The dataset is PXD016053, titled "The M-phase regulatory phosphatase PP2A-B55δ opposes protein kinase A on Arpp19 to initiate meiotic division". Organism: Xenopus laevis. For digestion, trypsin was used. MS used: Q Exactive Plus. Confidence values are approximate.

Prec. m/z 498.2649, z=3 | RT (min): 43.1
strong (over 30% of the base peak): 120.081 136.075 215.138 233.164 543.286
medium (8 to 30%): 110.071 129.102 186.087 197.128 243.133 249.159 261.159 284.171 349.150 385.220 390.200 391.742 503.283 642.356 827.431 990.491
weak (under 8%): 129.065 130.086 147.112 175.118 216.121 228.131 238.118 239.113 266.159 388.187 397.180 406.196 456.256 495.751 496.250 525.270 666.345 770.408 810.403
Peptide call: FIELYGQVSATHK (prob. 0.99)
Molecular formula: C69H105N17O20
Explained intensity: 92%
Cleavages seen: 11 of 12
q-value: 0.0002
Observed mass: 1491.773 Da
Order not fixed by the main ion series: F1-I2
Peaks accounted for:
ion	m/z
H immonium	110.071
F immonium	120.081
y1-18	129.102
y1-17	130.086
Y immonium	136.075
y1	147.112
int. GQ	186.087
int. IE-28	215.138
int. QV	228.131
a2	233.164
int. TH	239.113
int. IE	243.133
b2	261.159
y2-18	266.159
y2	284.171
int. YGQ	349.150
y3	385.220
int. ELY-18	388.187
b3	390.200
int. SATH	397.180
int. ELY	406.196
y4	456.256
y9^2+	495.751
b4	503.283
y5-18	525.270
y5	543.286
y6	642.356
b5	666.345
y7	770.408
y8-17	810.403
y8	827.431
y9	990.491